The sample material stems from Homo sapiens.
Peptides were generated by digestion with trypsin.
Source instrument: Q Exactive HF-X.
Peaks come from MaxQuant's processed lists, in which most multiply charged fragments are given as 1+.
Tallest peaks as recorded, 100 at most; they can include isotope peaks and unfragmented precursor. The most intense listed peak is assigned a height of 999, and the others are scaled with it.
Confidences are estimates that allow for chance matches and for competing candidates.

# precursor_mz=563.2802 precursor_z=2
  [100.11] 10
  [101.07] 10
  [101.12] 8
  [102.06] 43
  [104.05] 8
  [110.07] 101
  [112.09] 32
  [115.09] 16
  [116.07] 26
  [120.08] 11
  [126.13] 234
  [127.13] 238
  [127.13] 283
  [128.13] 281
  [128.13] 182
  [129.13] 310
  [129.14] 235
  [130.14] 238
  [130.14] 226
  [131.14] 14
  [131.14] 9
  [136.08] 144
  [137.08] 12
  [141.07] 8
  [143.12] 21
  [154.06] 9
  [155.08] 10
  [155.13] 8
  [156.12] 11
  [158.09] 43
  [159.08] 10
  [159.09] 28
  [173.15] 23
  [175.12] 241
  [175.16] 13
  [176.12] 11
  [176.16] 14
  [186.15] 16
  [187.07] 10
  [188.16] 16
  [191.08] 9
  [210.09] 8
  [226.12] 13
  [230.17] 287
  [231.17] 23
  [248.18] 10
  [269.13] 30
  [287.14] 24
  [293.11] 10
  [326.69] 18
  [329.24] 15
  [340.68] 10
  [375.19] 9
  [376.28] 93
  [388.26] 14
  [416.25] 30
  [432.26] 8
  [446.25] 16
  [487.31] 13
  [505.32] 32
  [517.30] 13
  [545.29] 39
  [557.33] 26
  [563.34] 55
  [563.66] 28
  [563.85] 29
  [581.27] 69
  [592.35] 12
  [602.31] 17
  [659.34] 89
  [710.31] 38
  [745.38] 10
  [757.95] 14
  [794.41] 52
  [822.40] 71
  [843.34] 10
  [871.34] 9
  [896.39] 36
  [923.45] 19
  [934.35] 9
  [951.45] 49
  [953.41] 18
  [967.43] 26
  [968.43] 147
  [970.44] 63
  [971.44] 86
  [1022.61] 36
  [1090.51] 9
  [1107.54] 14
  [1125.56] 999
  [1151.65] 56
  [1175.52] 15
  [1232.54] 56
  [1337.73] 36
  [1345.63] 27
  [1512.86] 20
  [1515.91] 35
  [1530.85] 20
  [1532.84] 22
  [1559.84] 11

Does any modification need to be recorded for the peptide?
Yes, the peptide bears a TMT 6/10/11-plex tag on the N-terminus.

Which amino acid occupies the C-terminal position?
It is arginine (R).

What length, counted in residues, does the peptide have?
7 residues long.

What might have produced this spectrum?
(+229.16)-WEGGYER
Reliability: 0.98
Competing matches: n/a

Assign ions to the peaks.
mz,ion
1125.56,prec+
129.13,reporter
230.17,intact tag
127.13,reporter
128.13,reporter
175.12,y1+
130.14,reporter
127.13,reporter
129.14,reporter
126.13,reporter
130.14,reporter
128.13,reporter
136.08,imm Y
659.34,b4+
822.40,b5+
581.27,y5+
794.41,a5+
951.45,b6+
158.09,y1-NH3+
102.06,imm E
545.29,b2+
710.31,y6+
112.09,imm R-NH3
416.25,b1+
159.09,imm W
287.14,y2-NH3+
231.17,intact tag isotope
923.45,a6+
602.31,b3+
131.14,reporter
388.26,a1+
517.30,a2+
137.08,imm Y isotope
176.12,y1+ isotope
131.14,reporter

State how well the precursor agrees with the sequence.
The theoretical m/z is 563.2800, which gives an error of +0.4 ppm.

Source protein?
General transcription factor IIH subunit 2-like protein (GTF2H2C, Q6P1K8), residues 11 to 17 (not unique: other genes encoding it, 1).